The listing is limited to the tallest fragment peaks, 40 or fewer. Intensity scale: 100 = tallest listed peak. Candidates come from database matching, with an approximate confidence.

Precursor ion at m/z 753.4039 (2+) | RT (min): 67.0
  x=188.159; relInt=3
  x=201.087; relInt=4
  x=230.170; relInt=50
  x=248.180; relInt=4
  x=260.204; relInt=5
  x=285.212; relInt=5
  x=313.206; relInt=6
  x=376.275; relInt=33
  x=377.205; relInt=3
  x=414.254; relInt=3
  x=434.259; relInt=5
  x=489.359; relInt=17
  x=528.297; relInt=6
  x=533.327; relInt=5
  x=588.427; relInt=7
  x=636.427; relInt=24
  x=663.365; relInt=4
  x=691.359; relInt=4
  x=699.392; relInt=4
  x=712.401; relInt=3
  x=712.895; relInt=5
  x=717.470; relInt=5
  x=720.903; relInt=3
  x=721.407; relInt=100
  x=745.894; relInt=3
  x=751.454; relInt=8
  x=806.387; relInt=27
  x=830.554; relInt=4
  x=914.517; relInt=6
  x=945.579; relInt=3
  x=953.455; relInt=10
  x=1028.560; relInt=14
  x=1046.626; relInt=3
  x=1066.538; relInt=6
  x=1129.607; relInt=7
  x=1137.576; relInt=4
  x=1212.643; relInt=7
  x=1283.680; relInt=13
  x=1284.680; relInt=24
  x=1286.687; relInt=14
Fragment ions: 376.275 is y1; 489.359 is y2; 636.427 is y3; 751.454 is y4; 914.517 is y5; 1028.560 is y6; 1129.607 is y7; 377.205 is b1; 414.254 is b2-CH4SO; 528.297 is b3-CH4SO; 691.359 is b4-CH4SO; 806.387 is b5-CH4SO; 953.455 is b6-CH4SO; 1066.538 is b7-CH4SO; 721.407 is precursor-CH4SO(2+); 230.170 is intact tag
Interpretation: (+229.16)-M(+15.99)TNYDFLK(+229.16) (prob. 0.99)
Calculated mass: 1504.8001 Da
Mass error: -4.6 ppm
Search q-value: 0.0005

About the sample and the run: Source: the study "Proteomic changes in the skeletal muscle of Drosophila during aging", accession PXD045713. The sample originates from Drosophila melanogaster. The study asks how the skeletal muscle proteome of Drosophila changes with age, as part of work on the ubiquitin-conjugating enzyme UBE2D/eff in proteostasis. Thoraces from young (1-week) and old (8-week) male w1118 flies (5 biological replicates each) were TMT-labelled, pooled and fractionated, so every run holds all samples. Sample conditions: run type: fraction series; strain: w1118; material: thorax (skeletal muscle), male; mixed conditions: age 1 week and 8 weeks; fraction: 1. The protease used was trypsin. The instrument was Orbitrap Fusion, and the fragmentation method was HCD.